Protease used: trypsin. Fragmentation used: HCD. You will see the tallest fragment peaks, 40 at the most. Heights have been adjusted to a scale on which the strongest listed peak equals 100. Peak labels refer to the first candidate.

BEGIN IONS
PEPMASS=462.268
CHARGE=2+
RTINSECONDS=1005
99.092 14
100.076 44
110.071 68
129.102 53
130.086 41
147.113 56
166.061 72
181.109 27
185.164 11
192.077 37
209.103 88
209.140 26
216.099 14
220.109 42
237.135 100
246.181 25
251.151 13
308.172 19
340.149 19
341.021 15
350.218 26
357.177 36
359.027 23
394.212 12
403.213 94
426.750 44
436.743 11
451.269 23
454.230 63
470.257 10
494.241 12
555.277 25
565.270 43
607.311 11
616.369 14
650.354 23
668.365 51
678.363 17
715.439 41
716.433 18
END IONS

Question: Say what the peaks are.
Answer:
- 147.113: y1 +K
- 246.181: y2 +V
- 616.369: y5 +EQI
- 715.439: y6 +V
- 426.750: y7^2 +H
- 209.103: b2 +AH
- 308.172: b3 +V
- 565.270: b5 +EQ
- 678.363: b6 +I
- 129.102: y1-18
- 130.086: y1-17
- 181.109: a2
- 357.177: int VEQ
- 110.071: imm H

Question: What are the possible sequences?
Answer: AHVEQIVK
Estimated confidence: 0.99

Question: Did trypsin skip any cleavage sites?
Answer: Zero missed sites.

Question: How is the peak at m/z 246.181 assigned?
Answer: The ion observed at m/z 246.181 is y2. It represents the last 2 residues (VK), charge 1+.

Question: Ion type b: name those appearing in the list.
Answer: b2, b3, b5 and b6.